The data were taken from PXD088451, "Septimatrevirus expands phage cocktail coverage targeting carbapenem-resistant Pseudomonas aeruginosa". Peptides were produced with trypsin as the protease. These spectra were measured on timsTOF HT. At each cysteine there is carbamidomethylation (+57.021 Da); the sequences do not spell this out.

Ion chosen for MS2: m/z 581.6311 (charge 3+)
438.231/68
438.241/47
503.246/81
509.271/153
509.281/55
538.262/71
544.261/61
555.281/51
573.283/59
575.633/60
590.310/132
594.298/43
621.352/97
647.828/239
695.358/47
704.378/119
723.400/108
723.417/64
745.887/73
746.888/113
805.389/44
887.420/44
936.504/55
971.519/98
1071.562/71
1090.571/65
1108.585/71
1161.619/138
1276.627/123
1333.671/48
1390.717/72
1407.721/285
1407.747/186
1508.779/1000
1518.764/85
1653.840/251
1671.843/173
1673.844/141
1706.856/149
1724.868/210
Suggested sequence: AYTLDAHTFTLAYQK
Estimated confidence: 99%
Matched intensity: 65% | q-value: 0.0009 | Neutral mass: 1741.871 Da | Termini: one end was not made by the enzyme | Residues whose order the peaks leave open: T8-F9, T10-L11, Y13-K15
Fragment assignments: y3+ 438.231 | y4+ 509.271 | parent-H2O+++ 575.633 | y10++ 590.310 | y11++ 647.828 | y12-H2O++ 695.358 | y12++ 704.378 | y6+ 723.400 | y13-H2O++ 745.887 | y8+ 971.519 | y9-H2O+ 1090.571 | y9+ 1108.585 | y10-H2O+ 1161.619 | y11-H2O+ 1276.627 | y12-NH3+ 1390.717 | y12+ 1407.721 | y13+ 1508.779 | y14-H2O+ 1653.840 | y14+ 1671.843